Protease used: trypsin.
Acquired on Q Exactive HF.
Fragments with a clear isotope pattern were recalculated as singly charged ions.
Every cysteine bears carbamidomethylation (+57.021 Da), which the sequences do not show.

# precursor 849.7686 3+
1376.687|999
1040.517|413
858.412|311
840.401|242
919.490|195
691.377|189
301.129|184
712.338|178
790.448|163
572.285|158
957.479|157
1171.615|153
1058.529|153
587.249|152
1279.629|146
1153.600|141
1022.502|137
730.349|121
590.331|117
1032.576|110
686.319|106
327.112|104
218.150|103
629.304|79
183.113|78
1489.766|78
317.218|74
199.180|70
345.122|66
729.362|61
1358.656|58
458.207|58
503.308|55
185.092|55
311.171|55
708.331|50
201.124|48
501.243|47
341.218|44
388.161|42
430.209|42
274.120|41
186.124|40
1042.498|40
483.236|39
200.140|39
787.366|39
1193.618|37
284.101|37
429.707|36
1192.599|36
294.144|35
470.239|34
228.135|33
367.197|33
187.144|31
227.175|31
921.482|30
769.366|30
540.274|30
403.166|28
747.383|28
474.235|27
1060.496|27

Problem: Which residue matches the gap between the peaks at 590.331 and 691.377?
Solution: Difference 101.046, in line with threonine (T) (residue mass 101.048).

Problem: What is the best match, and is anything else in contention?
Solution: YHSLAGTQVTLPSCLEVTSWVAK
Certainty: confident

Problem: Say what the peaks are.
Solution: 185.092 [internal PS] | 200.140 [y2-18] | 201.124 [y2-17] | 218.150 [y2] | 228.135 [internal QV] | 274.120 [internal CL] | 301.129 [b2] | 317.218 [y3] | 327.112 [internal PSC-18] | 345.122 [internal PSC] | 388.161 [b3] | 403.166 [internal CLE] | 429.707 [b8(2+)] | 458.207 [internal LPSC] | 470.239 [b9-18(2+)] | 474.235 [internal VTSW] | 483.236 [b4-18] | 501.243 [b4] | 572.285 [b5] | 587.249 [internal PSCLE] | 590.331 [y5] | 629.304 [b6] | 686.319 [internal PSCLEV] | 691.377 [y6] | 712.338 [b7-18] | 730.349 [b7] | 790.448 [y7] | 840.401 [b8-18] | 858.412 [b8] | 919.490 [y8] | 957.479 [b9] | 1032.576 [y9] | 1040.517 [b10-18] | 1058.529 [b10] | 1153.600 [b11-18] | 1171.615 [b11] | 1192.599 [y10] | 1279.629 [y11] | 1358.656 [y12-18] | 1376.687 [y12] | 1489.766 [y13]